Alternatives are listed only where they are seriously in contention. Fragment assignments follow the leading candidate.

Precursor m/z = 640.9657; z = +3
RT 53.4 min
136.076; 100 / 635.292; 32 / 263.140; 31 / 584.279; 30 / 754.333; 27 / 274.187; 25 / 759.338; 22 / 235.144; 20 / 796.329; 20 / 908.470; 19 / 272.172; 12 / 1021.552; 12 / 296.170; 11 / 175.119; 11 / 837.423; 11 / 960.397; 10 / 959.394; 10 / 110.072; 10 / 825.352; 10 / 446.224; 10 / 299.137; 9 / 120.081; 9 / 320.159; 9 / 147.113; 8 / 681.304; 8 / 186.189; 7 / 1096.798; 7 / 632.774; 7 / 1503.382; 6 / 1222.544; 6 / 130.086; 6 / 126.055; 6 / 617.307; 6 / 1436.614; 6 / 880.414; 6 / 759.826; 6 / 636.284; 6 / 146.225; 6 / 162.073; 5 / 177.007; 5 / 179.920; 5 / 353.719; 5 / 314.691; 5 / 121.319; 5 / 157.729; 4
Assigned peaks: {"y1": 175.119, "y2": 272.172, "y4++": 296.170, "y7++": 446.224, "y9++": 584.279, "b5++": 320.159, "b6": 754.333, "b13++": 825.352, "precursor-NH3+++": 635.292, "F immonium": 120.081, "Y immonium": 136.076}
Sequence: C(+57.02)PRPQDFENGEYRPR [90%]
Modified residues: carbamidomethylation on C1 | Matched intensity: 44% | Cleavages seen: 6 of 14 | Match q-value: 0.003

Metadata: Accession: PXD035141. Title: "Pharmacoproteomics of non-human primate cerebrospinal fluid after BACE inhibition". Source organism: Macaca mulatta. The proteins were cleaved with trypsin. MS/MS on Q Exactive, fragmentation by HCD.